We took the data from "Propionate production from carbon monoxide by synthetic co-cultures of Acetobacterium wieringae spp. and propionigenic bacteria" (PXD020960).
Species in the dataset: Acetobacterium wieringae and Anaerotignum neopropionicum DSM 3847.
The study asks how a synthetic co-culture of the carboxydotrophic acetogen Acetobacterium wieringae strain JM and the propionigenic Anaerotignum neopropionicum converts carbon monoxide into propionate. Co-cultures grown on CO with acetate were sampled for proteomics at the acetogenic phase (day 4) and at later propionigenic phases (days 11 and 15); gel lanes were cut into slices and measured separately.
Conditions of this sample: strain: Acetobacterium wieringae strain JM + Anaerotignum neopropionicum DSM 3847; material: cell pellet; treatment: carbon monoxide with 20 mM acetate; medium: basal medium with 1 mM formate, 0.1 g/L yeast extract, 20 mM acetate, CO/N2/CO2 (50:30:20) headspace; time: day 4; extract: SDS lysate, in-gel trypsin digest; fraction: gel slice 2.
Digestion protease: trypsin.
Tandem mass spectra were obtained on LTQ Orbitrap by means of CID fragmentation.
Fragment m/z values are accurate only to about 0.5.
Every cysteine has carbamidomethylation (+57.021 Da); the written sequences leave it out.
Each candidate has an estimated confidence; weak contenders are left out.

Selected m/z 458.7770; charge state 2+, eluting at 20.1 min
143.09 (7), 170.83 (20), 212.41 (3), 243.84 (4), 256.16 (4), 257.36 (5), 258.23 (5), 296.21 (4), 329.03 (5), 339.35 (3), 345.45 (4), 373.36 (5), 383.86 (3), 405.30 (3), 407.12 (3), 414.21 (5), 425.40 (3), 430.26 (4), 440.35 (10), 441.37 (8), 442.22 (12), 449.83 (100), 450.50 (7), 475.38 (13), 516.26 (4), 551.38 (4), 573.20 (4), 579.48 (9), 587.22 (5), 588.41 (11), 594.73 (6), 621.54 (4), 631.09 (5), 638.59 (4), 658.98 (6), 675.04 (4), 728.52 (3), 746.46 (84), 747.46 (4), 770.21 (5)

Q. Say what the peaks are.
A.
- 475.38: y_4
- 588.41: y_5
- 746.46: y_7
- 170.83: b_2
- 258.23: b_3
- 329.03: b_4
- 442.22: b_5
- 728.52: y_7-H2O
- 143.09: a_2
- 449.83: p-H2O²⁺
- 747.46: y_7 iso1

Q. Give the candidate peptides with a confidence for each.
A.
1) GISAINTLK: secure

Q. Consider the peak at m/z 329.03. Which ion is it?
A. The signal at m/z 329.03 is annotated b_4: the first 4 residues (GISA), charge 1+.

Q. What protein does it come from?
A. Dihydroorotate dehydrogenase B (NAD(+)), catalytic subunit (preA, A0A136WDB8, Anaerotignum neopropionicum), residues 197 to 205.

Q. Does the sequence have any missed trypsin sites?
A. It has none.

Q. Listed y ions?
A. y4, y5 and y7.